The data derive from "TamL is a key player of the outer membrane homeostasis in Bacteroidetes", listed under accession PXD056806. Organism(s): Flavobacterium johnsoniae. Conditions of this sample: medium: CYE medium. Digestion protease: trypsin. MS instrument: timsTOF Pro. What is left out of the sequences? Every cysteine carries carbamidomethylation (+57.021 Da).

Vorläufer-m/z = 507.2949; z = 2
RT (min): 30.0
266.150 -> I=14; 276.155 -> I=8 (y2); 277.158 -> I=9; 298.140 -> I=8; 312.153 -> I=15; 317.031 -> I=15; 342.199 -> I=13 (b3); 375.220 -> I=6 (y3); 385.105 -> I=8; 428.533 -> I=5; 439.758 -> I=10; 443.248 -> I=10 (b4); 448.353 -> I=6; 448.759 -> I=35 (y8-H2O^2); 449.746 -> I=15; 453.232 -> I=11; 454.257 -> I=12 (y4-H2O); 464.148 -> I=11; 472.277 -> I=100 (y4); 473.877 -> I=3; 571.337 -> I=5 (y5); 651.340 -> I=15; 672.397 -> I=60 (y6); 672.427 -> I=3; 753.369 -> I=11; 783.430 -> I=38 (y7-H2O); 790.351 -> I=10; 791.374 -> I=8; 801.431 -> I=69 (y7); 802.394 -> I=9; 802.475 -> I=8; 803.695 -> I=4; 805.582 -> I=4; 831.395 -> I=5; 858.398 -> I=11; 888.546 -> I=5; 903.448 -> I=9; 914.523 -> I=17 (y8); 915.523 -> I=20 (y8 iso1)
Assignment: VIETVPVEK [0.65] or VLETVPVEK [0.35]
I/L variants: identical fragment masses.
Neutral mass: 1012.575 Da